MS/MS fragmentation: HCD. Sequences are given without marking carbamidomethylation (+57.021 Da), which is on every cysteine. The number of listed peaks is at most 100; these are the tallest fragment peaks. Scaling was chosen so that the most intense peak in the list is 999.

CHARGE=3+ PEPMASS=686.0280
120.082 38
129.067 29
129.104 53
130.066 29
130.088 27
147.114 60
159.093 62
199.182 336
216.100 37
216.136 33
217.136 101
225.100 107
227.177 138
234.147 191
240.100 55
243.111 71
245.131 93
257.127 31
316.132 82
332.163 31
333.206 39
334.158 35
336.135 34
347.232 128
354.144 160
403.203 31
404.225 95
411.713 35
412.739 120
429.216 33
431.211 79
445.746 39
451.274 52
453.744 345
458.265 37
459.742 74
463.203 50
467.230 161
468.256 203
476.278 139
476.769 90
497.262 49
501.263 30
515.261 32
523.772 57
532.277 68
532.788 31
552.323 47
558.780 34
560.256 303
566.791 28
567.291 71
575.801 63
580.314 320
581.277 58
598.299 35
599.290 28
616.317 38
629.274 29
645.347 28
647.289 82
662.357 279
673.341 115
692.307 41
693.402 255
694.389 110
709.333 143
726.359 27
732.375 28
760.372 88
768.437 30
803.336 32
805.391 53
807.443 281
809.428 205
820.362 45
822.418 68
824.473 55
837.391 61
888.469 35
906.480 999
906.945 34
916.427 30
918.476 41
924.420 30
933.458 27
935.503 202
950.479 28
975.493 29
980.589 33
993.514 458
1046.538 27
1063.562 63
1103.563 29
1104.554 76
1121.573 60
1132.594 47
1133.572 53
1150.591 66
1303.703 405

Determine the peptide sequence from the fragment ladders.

The precursor at m/z 686.0280 with charge 3+ has a neutral mass of 2055.062 Da.

y ions in order from the C-terminus, measured from water plus a proton (19.018):
y1 147.114: +128.096 = K
y2 234.147: +87.033 = S
y3 347.232: +113.085 = L/I
y4 476.278: +129.046 = E
y5 662.357: +186.079 = W
y6 809.428: +147.071 = F
y7 906.480: +97.052 = P
y8 993.514: +87.034 = S
y9 1121.573: +128.059 = Q
What is left from the last y ion to MH+: 934.50 = an open gap

b series, reading in from the N-terminus, initial value a proton (1.007):
b2 227.177: +226.170 = tentatively L/I + L/I
b4 451.274: +224.097 = a gap (could be H + S, in either order)
b5 580.314: +129.040 = E
b6 693.402: +113.088 = L/I
b7 807.443: +114.041 = N
b8 935.503: +128.060 = Q
b9 1063.562: +128.059 = Q
b10 1150.591: +87.029 = S

These steps get as far as {226.170}{224.097}ELNQQSPFWELSK, leaving the gaps open. Read L as L or I.

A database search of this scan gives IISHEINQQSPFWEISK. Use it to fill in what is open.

226.170 Da is II, whose residues add up to 226.168.
224.097 Da is SH, whose residues add up to 224.091.
Whole peptide: calculated 2055.043 Da, measured 2055.062.

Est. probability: 0.99
Peaks accounted for: 120.082 = imm. F; 129.104 = y1-H2O; 130.088 = y1-NH3; 147.114 = y1; 159.093 = imm. W; 199.182 = a2; 216.100 = QS internal; 216.136 = y2-H2O; 217.136 = b4-H2O^2; 225.100 = SH internal; 227.177 = b2; 234.147 = y2; 243.111 = NQ internal; 245.131 = PF internal; 257.127 = QQ internal; 316.132 = WE internal; 332.163 = SPF internal; 334.158 = FW internal; 336.135 = SHE-H2O internal; 347.232 = y3; 354.144 = SHE internal; 404.225 = b7^2; 429.216 = WEI internal; 431.211 = PFW internal; 451.274 = b4; 453.744 = y7^2; 458.265 = y4-H2O; 459.742 = b8-NH3^2; 463.203 = FWE internal; 467.230 = ISHE internal; 468.256 = b8^2; 476.278 = y4; 497.262 = y8^2; 523.772 = b9-NH3^2; 552.323 = a5; 560.256 = PFWE internal; 566.791 = b10-H2O^2; 567.291 = b10-NH3^2; 575.801 = b10^2; 580.314 = b5; 616.317 = y10-H2O^2; 662.357 = y5; 673.341 = y11-H2O^2; 693.402 = b6; 760.372 = PFWEIS internal; 807.443 = b7; 809.428 = y6; 888.469 = y7-H2O; 906.480 = y7; 906.945 = y15-NH3^2; 918.476 = b8-NH3; 935.503 = b8; 993.514 = y8; 1046.538 = b9-NH3; 1063.562 = b9; 1103.563 = y9-H2O; 1104.554 = y9-NH3; 1121.573 = y9; 1132.594 = b10-H2O; 1133.572 = b10-NH3; 1150.591 = b10